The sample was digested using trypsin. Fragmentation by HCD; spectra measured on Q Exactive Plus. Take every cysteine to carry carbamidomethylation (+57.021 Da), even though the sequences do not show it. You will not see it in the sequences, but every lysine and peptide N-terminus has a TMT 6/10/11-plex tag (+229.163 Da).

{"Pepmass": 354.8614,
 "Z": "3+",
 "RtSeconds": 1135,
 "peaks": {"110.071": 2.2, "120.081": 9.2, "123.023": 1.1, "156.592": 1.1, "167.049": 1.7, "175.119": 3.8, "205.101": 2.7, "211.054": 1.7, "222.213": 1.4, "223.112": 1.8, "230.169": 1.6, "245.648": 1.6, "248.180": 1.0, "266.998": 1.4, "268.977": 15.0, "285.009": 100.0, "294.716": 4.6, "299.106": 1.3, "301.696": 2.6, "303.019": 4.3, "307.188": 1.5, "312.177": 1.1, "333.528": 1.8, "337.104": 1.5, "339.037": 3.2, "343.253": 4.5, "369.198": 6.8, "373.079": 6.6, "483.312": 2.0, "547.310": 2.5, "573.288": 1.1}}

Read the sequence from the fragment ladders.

Charge 3+ and m/z 354.8614 put the neutral mass of the precursor at 1061.562 Da.

Beginning at water plus a proton (19.018), read the y ions from the C-terminus:
y1 175.119: +156.101 = R
y2 312.177: +137.058 = H
y3 369.198: +57.021 = G
y5 573.288: +204.090 = a gap that may be F + G (this step gives no order)
Difference between MH+ and the last y ion: 489.28 = a gap that may be L/I + M(+15.99), or P + Y, after taking off the terminal +229.16 (this step gives no order)

The b ions, taken from the N-terminus, build up from a proton (1.007):
b1 343.253: +342.246 = L/I with the terminal +229.16
b3 547.310: +204.057 = a gap that may be G + M(+15.99) (this step gives no order)

Given the precursor mass, the b ion at 343.253 and the y ion at 573.288 break bonds that are 147.04 apart: M(+15.99)
Given the precursor mass, the b ion at 547.310 and the y ion at 573.288 break bonds that are 57.02 apart: G
Given the precursor mass, the b ion at 547.310 and the y ion at 369.198 break bonds that are 147.07 apart: F

For the matched peptide, LM(ox)GFGHR, the calculated mass is 1061.564 Da. Note that the steps do not separate L from I.

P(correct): 99%
Annotated peaks:
175.119  y(1)
312.177  y(2)
156.592  y(2)^2
369.198  y(3)
573.288  y(5)
343.253  b(1)
547.310  b(3)
483.312  b(3)-CH4SO
333.528  parent-CH4SO^3
110.071  imm(H)
120.081  imm(F)
230.169  whole tag